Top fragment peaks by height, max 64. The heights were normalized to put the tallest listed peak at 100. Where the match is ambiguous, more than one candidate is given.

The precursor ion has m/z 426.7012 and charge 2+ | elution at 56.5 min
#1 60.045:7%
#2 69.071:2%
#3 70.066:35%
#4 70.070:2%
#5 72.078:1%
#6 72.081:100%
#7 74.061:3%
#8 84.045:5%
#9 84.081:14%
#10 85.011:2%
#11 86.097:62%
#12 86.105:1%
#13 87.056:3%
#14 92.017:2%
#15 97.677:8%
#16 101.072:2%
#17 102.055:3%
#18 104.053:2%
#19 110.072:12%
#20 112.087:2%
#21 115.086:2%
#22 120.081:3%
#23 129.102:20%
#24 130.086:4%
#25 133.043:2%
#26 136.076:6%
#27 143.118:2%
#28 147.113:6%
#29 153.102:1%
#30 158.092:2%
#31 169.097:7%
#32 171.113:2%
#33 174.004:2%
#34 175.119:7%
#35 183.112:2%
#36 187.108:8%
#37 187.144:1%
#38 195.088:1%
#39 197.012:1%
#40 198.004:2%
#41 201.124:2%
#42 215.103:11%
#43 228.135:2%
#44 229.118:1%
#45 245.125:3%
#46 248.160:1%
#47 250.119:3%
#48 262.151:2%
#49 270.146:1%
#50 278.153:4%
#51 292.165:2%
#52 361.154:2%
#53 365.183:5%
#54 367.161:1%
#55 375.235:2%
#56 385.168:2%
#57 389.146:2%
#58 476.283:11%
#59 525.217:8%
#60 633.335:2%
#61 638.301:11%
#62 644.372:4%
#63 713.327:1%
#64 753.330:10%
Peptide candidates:
1. VDLC(cam)SMK	confident
Mods: carbamidomethylation on C4
Monoisotopic mass: 851.3881 Da
Error: -0.3 ppm
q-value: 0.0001
From protein: A-kinase anchor protein 7-like phosphoesterase domain-containing protein (LtaPh_3207000, A0A640KNW8)
Taxon: Leishmania tarentolae
Peak labels: 60.045: immonium S, 72.081: immonium V, 84.081: immonium K-NH3, 86.097: immonium L/I, 104.053: immonium M, 129.102: y1-H2O, 130.086: y1-NH3, 133.043: immonium C(cam), 147.113: y1, 187.108: a2, 201.124: internal DL-CO, 215.103: b2, 229.118: internal DL, 278.153: y2, 361.154: internal LC(cam)S, 365.183: y3, 389.146: internal DLC(cam), 525.217: y4, 638.301: y5, 753.330: y6
Another precursor seems to contribute: LNYKNPATISR (3+, m/z 426.24): 175.119: y1, 228.135: b2, 262.151: y2, 375.235: y3, 476.283: y4, 633.335: b5, 644.372: y6

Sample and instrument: Organisms in this study: Leishmania tarentolae and Trypanosoma cruzi cruzi. Proteins were cut into peptides with trypsin. Note that the data were acquired on Q Exactive with HCD fragmentation.